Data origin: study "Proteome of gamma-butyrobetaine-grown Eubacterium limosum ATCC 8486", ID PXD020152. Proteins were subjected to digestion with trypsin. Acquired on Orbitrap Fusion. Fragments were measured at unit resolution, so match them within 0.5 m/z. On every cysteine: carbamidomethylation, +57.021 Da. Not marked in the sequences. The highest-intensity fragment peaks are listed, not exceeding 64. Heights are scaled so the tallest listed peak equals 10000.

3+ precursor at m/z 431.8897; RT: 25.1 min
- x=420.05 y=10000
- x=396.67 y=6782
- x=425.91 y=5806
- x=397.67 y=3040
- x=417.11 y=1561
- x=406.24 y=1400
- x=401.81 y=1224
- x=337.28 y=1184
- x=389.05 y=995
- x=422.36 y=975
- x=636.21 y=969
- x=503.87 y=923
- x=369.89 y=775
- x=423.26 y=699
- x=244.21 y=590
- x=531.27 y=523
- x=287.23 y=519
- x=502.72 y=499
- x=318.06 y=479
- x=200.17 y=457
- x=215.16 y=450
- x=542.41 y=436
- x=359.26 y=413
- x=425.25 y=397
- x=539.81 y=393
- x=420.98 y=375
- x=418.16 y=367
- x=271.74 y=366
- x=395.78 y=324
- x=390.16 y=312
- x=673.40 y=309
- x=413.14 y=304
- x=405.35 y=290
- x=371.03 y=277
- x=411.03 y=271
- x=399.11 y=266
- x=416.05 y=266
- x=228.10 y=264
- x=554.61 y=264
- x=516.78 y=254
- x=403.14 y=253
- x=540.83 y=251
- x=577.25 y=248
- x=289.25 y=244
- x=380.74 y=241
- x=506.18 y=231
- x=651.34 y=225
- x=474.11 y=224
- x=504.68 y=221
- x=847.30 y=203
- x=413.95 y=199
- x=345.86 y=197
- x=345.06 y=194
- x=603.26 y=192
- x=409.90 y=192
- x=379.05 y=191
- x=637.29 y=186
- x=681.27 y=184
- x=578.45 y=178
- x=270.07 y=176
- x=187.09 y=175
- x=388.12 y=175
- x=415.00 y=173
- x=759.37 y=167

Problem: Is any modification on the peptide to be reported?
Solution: No reportable modification.

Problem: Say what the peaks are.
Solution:
* 425.91 = p-H2O+++
* 417.11 = b_4-H2O
* 401.81 = y_7++
* 337.28 = y_6++
* 389.05 = y_11+++
* 503.87 = y_9++
* 244.21 = y_2
* 542.41 = y_5
* 418.16 = b_4-H2O M+1
* 673.40 = y_6

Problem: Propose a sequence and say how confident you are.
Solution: EGTFGEMIGKPK - very high

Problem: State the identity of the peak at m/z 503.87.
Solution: m/z 503.87 is identified as y_9++, representing the last 9 residues (FGEMIGKPK), charge 2+.

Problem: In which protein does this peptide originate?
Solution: Nucleic acid-binding protein (B2M23_09530, A0AAC9QUE9), residues 31 to 42.

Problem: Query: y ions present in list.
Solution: y2, y5, y6, y7, y9 and y11.